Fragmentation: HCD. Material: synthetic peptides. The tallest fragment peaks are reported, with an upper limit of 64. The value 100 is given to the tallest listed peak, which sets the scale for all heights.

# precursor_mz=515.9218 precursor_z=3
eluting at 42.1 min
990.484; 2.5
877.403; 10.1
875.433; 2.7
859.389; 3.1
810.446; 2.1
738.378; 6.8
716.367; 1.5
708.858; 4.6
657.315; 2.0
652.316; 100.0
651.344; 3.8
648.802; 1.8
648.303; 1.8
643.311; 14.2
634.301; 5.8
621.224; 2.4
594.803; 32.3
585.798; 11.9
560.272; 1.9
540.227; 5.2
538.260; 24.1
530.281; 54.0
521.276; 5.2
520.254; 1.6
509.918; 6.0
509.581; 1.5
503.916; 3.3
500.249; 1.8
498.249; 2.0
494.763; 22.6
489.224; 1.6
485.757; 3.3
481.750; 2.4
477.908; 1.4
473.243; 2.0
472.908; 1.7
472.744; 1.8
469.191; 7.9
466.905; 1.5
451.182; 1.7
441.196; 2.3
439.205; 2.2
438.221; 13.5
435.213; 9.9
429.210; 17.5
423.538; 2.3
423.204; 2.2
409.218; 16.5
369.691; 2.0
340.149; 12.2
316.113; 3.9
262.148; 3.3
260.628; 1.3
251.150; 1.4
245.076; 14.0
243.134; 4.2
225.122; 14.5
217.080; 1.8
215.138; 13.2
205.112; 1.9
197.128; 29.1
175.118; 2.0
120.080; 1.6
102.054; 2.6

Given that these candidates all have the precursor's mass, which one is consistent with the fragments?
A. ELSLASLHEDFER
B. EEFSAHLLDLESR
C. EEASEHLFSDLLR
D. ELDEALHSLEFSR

Answer: D
Totals of matched b and y ions: 4 for A, 3 for B, 2 for C and 16 for D.

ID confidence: near certain
Ions assigned:
102.054,a1
120.080,immonium F
175.118,y1
205.112,y3^2
215.138,a2
217.080,internal DE-28
225.122,b2-18
243.134,b2
245.076,internal DE
251.150,internal LH
260.628,y4-18^2
262.148,y2
316.113,internal DEA
340.149,b3-18
369.691,y6^2
409.218,y3
435.213,y11^3
438.221,y7^2
439.205,b8-18^2
469.191,b4-18
472.908,y12^3
473.243,y12^3 isotope
485.757,y8-18^2
494.763,y8^2
509.918,precursor-18^3
520.254,y4-18
521.276,y9-18^2
530.281,y9^2
538.260,y4
540.227,b5-18
560.272,b10-18^2
585.798,y10-18^2
594.803,y10^2
643.311,y11-18^2
651.344,y5
652.316,y11^2
708.858,y12^2
738.378,y6
875.433,y7
877.403,b8-18
990.484,b9-18